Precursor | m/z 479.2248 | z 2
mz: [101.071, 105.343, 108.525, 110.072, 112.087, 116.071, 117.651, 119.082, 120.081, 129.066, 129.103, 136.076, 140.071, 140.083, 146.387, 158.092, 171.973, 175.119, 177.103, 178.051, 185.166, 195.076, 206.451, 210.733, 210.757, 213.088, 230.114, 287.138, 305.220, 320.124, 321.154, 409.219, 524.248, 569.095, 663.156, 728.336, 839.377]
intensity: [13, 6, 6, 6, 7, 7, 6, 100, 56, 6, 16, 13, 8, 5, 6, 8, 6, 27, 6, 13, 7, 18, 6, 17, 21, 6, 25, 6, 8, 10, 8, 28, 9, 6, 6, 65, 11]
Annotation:
101.071 → imm Q
112.087 → imm R-NH3
120.081 → imm F
136.076 → imm Y
158.092 → y1-NH3
175.119 → y1
213.088 → b2-NH3
230.114 → b2
287.138 → b3
320.124 → internal GFD
321.154 → y2-NH3
409.219 → y3
524.248 → y4
728.336 → y6
839.377 → y7-NH3
Assignment: TQGFDAYR (0.95)
Calculated mass: 956.4352 Da
Precursor error: -0.2 ppm
Share of listed intensity explained: 51%
Cleavages seen: 5 of 7
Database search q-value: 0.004
Taxon: Cupriavidus necator
Measured neutral mass: 956.435 Da

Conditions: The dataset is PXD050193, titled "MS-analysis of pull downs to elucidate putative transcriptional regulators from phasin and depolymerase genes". Organism: Cupriavidus necator H16. Peptides were produced with trypsin as the protease. Instrument = Q Exactive HF. Processing: isotope clusters collapsed and converted to charge 1; other peaks left as measured.